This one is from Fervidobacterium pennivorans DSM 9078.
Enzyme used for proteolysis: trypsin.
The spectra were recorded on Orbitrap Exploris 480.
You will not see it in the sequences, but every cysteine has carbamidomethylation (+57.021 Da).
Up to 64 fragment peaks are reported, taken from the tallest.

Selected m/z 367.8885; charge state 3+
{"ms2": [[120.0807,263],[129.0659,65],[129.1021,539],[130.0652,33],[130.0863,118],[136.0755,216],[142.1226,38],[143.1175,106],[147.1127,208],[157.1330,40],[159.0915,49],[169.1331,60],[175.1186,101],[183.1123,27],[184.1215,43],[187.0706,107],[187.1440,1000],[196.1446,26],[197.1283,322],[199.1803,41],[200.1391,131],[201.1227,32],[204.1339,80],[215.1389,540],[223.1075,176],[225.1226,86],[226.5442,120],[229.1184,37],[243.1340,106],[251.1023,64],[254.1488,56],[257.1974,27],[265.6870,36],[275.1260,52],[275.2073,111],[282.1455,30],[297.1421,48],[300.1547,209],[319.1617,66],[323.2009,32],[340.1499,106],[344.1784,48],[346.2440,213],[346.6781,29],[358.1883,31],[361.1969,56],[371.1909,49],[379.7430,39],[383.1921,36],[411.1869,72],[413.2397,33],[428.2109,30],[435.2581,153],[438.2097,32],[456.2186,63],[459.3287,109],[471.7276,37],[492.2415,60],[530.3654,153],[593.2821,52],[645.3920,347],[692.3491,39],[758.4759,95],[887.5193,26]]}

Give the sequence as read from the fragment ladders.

The neutral mass is 1100.644 Da for the 3+ precursor at m/z 367.8885.

Here is the y series, read from the C-terminus and starting from water plus a proton (19.018):
y1 147.1127: +128.0949 = K
y2 275.2073: +128.0946 = K
y3 346.2440: +71.0367 = A
y4 459.3287: +113.0847 = L/I
y5 530.3654: +71.0367 = A
y6 645.3920: +115.0266 = D
y7 758.4759: +113.0839 = L/I
y8 887.5193: +129.0434 = E
How far from the last y ion to MH+? 214.13 = a gap consistent with L/I + T

b series | from N-terminus | start H+ (1.007):
b2 215.1389: +214.1316 = a gap consistent with L/I + T
b3 344.1784: +129.0395 = E

Combined: {214.1316}ELDALAKK. These steps give only the mass of each gap. Any L could be I.

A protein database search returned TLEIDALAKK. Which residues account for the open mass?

TL weighs 214.132, for the gap of 214.1316.
The peptide's calculated mass is 1100.644 Da.

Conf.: 99%
Peak assignments:
- y1-H2O, 129.1021
- y1-NH3, 130.0863
- y1, 147.1127
- internal DA, 187.0706
- a2, 187.1440
- b2-H2O, 197.1283
- internal AK, 200.1391
- internal ID-CO, 201.1227
- b2, 215.1389
- internal LE-H2O, 225.1226
- internal ID, 229.1184
- internal LE, 243.1340
- y2-H2O, 257.1974
- y5²⁺, 265.6870
- y2, 275.2073
- internal IDA, 300.1547
- y6²⁺, 323.2009
- b3, 344.1784
- y3, 346.2440
- internal DALA, 371.1909
- y7²⁺, 379.7430
- internal IDAL, 413.2397
- y8-H2O²⁺, 435.2581
- y4, 459.3287
- y5, 530.3654
- y6, 645.3920
- y7, 758.4759
- y8, 887.5193